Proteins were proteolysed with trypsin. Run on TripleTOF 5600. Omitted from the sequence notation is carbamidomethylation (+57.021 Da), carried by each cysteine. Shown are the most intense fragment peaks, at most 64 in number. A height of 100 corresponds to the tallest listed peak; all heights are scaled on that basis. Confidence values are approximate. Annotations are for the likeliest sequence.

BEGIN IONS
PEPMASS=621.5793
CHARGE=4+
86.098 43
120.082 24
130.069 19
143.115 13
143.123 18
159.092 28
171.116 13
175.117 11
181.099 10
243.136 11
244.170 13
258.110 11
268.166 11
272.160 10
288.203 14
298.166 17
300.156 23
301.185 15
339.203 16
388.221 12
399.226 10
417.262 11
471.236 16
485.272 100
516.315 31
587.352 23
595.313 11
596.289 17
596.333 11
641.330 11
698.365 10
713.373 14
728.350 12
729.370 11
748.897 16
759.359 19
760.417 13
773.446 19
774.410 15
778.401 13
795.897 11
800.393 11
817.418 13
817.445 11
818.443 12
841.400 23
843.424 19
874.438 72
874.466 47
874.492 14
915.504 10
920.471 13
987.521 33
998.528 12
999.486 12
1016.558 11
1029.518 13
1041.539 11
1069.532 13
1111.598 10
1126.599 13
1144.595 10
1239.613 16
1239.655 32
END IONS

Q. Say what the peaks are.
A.
244.17 y2 +PK
301.19 y3 +G
388.22 y4 +S
485.27 y5 +P
243.14 y5^2
817.42 y8 +GFQ
874.44 y9 +G
987.52 y10 +L
171.12 b2 +AV
300.16 b3 +E
399.23 b4 +V
641.33 b6 +QN
1239.66 b11
713.37 b12^2 +W
748.90 b13^2 +A
595.31 y6-H2O
298.17 y6-H2O^2
800.39 y8-NH3
1041.54 y11-NH3
143.12 a2
272.16 a3
728.35 internal PMIEWA
86.10 imm(L/I)
120.08 imm(F)
159.09 imm(W)

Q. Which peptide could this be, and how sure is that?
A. AVEVQNKPMIEWALGGFQPSGPK
Reliability: high, 90%
Close rivals: none

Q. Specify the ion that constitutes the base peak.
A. m/z 485.272 is y5: the last 5 residues (PSGPK), charge 1+.

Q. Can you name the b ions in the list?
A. b2, b3, b4, b6, b11, b12 and b13.